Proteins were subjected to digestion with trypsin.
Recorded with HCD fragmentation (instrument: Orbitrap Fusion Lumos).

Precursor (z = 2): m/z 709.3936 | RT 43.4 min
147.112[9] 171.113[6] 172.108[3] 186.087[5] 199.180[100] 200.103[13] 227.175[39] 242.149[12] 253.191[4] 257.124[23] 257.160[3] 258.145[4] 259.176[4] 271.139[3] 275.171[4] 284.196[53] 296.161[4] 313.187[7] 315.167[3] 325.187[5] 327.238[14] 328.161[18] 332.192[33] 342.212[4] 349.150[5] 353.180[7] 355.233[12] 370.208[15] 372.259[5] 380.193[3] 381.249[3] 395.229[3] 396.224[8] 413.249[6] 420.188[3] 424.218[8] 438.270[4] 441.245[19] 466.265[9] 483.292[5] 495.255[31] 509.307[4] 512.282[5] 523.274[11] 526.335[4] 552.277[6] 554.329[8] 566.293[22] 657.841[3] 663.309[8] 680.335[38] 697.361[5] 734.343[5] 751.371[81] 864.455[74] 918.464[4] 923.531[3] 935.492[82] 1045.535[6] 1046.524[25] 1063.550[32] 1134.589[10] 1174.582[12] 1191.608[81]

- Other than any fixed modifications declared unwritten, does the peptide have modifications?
  No modifications to list.

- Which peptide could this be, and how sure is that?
  LLGAQALANAYGQK [99%]

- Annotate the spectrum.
  y1 147.112, internal LG 171.113, internal AQ-CO 172.108, internal AN 186.087, a2 199.180, internal AQ 200.103, b2 227.175, internal LGA 242.149, internal GAQ 257.124, y2-H2O 257.160, y2-NH3 258.145, internal AQA 271.139, y2 275.171, b3 284.196, internal QAL 313.187, y3-NH3 315.167, a4 327.238, internal GAQA 328.161, y3 332.192, internal NAY 349.150, b4 355.233, internal LGAQ 370.208, internal ANAY 420.188, y8-NH3++ 424.218, b5-NH3 466.265, b5 483.292, y4 495.255, a6 526.335, b6 554.329, y5 566.293, y6-NH3 663.309, y6 680.335, y7-NH3 734.343, y7 751.371, y8 864.455, y9-NH3 918.464, b10 923.531, y9 935.492, y10-NH3 1046.524, y10 1063.550, y11 1134.589, y12-NH3 1174.582, y12 1191.608

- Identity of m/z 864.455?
  The m/z 864.455 peak is y8, meaning the last 8 residues (LANAYGQK), charge 1+.

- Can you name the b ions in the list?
  b2, b3, b4, b5, b6 and b10.

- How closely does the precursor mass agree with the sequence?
  Calculation gives m/z 709.3935, hence an error of +0.1 ppm.